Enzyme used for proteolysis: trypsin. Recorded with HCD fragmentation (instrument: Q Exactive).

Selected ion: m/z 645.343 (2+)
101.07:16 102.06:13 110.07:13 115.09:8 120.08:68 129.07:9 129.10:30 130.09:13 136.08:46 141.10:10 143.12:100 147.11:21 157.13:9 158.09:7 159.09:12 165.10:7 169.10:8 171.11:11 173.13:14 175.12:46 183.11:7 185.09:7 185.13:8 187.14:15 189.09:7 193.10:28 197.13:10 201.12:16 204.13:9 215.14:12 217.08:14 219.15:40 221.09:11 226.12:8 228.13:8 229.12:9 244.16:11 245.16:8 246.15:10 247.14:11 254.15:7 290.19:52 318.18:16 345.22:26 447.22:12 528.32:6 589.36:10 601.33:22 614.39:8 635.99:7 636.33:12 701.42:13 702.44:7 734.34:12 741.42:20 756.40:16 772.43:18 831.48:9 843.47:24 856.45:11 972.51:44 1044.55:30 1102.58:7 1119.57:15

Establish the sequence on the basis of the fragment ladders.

Since the precursor at m/z 645.343 has charge 2+, its neutral mass is 1288.671 Da.

y series (read from the C-terminus; start 19.018, water plus a proton):
y1 175.12: +156.10 = R
y2 246.15: +71.03 = A
y3 345.22: +99.07 = V
y? 772.43: +427.21 = a gap (residues unknown)
y? 843.47: +71.04 = A
y? 972.51: +129.04 = E
y? 1119.57: +147.06 = F
The last y ion falls 170.11 short of MH+, which corresponds to L/I with the terminal +57.02

In the b series, reading runs from the N-terminus and begins at a proton (1.007):
b1 171.11: +170.10 = L/I with the terminal +57.02
b2 318.18: +147.07 = F
b3 447.22: +129.04 = E

These steps get as far as [Carbamidomethyl]-LFEA[427.21 Da]VAR, leaving the gaps open. Any L could be I.

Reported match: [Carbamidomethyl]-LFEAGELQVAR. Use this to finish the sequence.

GELQ weighs 427.207, for the gap of 427.21.
Peptide mass: 1288.678 Da (calculated).

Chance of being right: 0.85
Explained peaks:
mz,ion
175.12,y1
246.15,y2
345.22,y3
772.43,y7
843.47,y8
972.51,y9
1119.57,y10
171.11,b1
318.18,b2
447.22,b3
158.09,y1-NH3
143.12,a1
290.19,a2
129.07,internal AG
228.13,internal QV
101.07,imm(Q)
102.06,imm(E)
120.08,imm(F)